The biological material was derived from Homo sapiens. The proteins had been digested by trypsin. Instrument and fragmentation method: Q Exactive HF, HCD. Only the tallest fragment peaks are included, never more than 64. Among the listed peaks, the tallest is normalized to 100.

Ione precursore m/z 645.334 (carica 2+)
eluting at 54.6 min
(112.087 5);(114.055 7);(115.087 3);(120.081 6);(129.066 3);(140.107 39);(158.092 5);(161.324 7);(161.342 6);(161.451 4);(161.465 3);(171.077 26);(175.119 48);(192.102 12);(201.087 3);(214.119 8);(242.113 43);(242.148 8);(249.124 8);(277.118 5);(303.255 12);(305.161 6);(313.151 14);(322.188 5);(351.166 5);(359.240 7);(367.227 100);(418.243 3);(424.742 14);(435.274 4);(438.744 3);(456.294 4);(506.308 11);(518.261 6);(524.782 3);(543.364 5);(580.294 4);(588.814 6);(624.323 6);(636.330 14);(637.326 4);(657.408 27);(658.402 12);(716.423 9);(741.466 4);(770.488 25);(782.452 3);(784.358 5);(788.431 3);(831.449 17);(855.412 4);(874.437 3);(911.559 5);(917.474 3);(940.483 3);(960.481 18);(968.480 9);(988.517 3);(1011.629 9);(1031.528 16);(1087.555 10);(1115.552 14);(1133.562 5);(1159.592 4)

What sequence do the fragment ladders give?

Given a precursor m/z of 645.334 and a charge of 2+, the neutral mass equals 1288.653 Da.

y ladder, starting at 19.018 for water plus a proton, read from the C-terminus:
y1 175.119: +156.101 = R
y2 322.188: +147.069 = F
y3 435.274: +113.086 = L/I
y4 506.308: +71.034 = A
From the last y ion to the intact peptide (MH+): 783.35 = a gap of unknown composition

b ions, from the N-terminus, starting at a proton (1.007):
b1 114.055: +113.048 = A with the terminal +42.01
b2 171.077: +57.022 = G
b3 242.113: +71.036 = A
b4 313.151: +71.038 = A
b ion 784.358: +471.207 = a gap of unknown composition
b ion 968.480: +184.122 = possibly A + L/I
b ion 1115.552: +147.072 = F
How far from the last b ion to MH+ minus water? 156.10 = R

The steps fix [+42.0106]-AGAA{471.207}ALFR, where a mass stands for residues that they leave open. L is written for L/I.

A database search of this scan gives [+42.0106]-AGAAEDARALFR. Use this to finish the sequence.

EDAR accounts for the 471.207 gap (calc. 471.208).
Its calculated mass is 1288.652 Da, and the precursor gives 1288.653.

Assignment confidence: near certain, 99%
Matched peaks: 175.119 y1, 322.188 y2, 435.274 y3, 506.308 y4, 367.227 y6^2+, 424.742 y7^2+, 524.782 y9^2+, 588.814 y11^2+, 114.055 b1, 171.077 b2, 242.113 b3, 313.151 b4, 784.358 b8, 968.480 b10, 1115.552 b11, 158.092 y1-NH3, 305.161 y2-NH3, 418.243 y3-NH3, 716.423 y6-NH3, 831.449 y7-NH3, 960.481 y8-NH3, 1031.528 y9-NH3, 1159.592 y11-NH3, 580.294 y11-NH3^2+, 214.119 a3, 940.483 a10, 1087.555 a11, 636.330 prec-H2O^2+, 129.066 GA internal, 201.087 AE internal, 112.087 imm R-NH3, 120.081 imm F